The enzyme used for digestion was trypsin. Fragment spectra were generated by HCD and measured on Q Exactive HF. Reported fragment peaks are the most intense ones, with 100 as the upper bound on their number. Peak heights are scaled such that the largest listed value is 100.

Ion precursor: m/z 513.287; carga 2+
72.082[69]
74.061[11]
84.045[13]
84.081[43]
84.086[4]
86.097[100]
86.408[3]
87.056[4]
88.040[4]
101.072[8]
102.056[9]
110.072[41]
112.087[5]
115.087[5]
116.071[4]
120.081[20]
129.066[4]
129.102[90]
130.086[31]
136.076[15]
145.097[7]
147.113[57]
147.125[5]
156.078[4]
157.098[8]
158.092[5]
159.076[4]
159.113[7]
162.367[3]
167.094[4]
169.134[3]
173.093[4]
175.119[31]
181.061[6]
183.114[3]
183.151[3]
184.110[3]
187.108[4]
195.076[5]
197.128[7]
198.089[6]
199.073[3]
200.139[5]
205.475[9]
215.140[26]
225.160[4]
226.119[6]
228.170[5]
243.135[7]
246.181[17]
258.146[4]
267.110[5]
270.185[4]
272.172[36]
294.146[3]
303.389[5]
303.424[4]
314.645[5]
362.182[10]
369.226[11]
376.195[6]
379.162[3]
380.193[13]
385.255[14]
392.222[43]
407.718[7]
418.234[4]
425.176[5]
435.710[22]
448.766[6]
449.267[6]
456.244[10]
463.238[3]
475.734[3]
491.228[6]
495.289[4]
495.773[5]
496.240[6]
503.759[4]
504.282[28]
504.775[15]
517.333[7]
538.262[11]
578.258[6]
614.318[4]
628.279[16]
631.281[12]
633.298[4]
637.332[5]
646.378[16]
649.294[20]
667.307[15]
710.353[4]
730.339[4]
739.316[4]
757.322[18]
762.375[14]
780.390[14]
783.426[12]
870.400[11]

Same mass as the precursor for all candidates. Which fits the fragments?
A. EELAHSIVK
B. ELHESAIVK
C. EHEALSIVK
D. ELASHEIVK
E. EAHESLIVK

Option B. Matched b and y ions per candidate: 5 for A, 11 for B, 6 for C, 9 for D and 5 for E.

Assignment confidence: 99%
Ions assigned:
immonium L/I	86.10
y1-H2O	129.10
immonium V	72.08
y1	147.11
immonium K-NH3	84.08
y7++	392.22
immonium H	110.07
y1-NH3	130.09
prec-H2O++	504.28
a2	215.14
b6-H2O	649.29
y2	246.18
y6	646.38
b6	667.31
prec-NH3++	504.78
b7	780.39
b7-H2O	762.38
immonium E-H2O	84.05
b3	380.19
y7	783.43
b3-H2O	362.18
a1	102.06
y5	517.33
b2	243.14
b4-H2O	491.23
y8++ iso1	449.27
y8++	448.77
b5-H2O	578.26
y2-H2O	228.17
int HE	267.11
int HESA	425.18
int SA	159.08